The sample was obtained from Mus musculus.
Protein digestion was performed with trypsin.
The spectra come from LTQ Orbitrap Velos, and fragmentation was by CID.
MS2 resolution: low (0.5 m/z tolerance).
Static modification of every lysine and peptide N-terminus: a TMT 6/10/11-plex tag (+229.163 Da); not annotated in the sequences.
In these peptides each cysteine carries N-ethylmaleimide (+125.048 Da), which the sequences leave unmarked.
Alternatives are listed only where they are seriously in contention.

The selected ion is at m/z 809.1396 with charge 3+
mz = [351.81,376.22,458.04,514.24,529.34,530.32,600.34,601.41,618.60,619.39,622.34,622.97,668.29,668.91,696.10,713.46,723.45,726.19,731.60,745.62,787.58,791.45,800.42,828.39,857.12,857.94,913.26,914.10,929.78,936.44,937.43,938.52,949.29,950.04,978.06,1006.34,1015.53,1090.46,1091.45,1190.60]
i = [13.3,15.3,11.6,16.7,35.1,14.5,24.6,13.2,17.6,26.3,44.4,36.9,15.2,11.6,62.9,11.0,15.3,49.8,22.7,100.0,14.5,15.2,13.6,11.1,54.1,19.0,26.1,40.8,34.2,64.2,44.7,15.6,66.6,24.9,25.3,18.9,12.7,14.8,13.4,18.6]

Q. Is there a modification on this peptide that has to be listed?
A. No reportable modification.

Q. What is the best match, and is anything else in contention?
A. KDVLLTDFVPSMAVYIR [almost certain, 99%]

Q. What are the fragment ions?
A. y8 = 936.44 | b2^2 = 351.81 | b4^2 = 458.04 | b5^2 = 514.24 | b7^2 = 622.34 | b8^2 = 696.10 | b9^2 = 745.62 | b13-H2O^2 = 929.78 | y8 isotope = 937.43

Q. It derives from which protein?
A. Dehydrogenase/reductase SDR family member 7B (Dhrs7b, Q99J47), residues 283 to 299.

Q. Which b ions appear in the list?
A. b2, b4, b5, b7, b8 and b9.

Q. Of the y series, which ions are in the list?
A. y8.

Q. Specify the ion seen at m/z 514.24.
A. That peak, m/z 514.24, is b5^2: the first 5 residues (KDVLL), charge 2+.